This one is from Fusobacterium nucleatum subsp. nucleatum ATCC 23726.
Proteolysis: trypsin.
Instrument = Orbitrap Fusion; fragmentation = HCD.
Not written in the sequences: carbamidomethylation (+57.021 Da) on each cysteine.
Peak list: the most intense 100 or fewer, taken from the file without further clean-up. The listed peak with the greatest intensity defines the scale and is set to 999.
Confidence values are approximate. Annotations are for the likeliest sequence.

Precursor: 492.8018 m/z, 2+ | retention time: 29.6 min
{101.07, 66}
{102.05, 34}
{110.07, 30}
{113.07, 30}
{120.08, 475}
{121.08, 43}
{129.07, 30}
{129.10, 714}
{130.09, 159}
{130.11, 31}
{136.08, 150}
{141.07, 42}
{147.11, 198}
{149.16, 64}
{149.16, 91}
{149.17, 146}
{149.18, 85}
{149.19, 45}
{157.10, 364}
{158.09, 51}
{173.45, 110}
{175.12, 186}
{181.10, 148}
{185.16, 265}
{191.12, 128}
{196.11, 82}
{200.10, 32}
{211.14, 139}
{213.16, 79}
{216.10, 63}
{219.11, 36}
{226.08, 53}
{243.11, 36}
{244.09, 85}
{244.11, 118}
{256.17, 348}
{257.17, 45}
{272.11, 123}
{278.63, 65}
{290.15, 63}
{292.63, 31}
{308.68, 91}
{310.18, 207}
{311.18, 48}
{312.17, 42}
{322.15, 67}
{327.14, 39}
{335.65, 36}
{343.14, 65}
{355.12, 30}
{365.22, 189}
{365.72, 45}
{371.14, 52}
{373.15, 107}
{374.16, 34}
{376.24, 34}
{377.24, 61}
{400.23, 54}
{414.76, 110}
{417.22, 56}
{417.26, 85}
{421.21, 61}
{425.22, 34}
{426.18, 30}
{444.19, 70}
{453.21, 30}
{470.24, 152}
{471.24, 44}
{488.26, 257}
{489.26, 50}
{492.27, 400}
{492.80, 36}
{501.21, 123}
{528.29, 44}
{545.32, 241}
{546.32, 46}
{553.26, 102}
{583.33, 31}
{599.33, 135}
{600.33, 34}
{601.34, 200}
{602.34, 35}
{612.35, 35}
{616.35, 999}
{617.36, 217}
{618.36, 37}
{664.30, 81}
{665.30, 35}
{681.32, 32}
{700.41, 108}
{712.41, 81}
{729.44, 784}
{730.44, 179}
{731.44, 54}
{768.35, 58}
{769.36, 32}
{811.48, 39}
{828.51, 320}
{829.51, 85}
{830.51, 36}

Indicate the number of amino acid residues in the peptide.
9 residues.

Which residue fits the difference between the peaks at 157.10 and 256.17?
The residue matching the gap of 99.07 is valine (V), residue mass 99.07.

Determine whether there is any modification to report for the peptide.
No, none.

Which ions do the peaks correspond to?
y1 +K (147.11); y3 +NR (417.26); y4 +Q (545.32); y5 +A (616.35); y5++ (308.68); y6 +I (729.44); y6++ (365.22); y7 +V (828.51); y7++ (414.76); b2 +GV (157.10); b3 +V (256.17); y1-NH3 (130.09); y3-NH3 (400.23); y4-NH3 (528.29); y5-NH3 (599.33); y6-NH3 (712.41); y7-NH3 (811.48); a2 (129.10); p++ (492.80); int(VI-CO) (185.16); int(AQ) (200.10); int(VI) (213.16); int(QN) (243.11); Q immonium (101.07); a2 13C (130.11); b3 13C (257.17); y6++ 13C (365.72); y4 13C (546.32); y5-NH3 13C (600.33); y5 13C (617.36); y5 13C2 (618.36); y6 13C (730.44); y6 13C2 (731.44); y7 13C (829.51); y7 13C2 (830.51)

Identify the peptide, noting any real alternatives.
GVVIAQNRK, probability 0.99

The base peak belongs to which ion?
The signal at m/z 616.35 is annotated y5: the last 5 residues (AQNRK), charge 1+.

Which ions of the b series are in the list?
b2 and b3.

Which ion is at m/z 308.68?
The annotation at m/z 308.68 is y5++, which stands for the last 5 residues (AQNRK), charge 2+.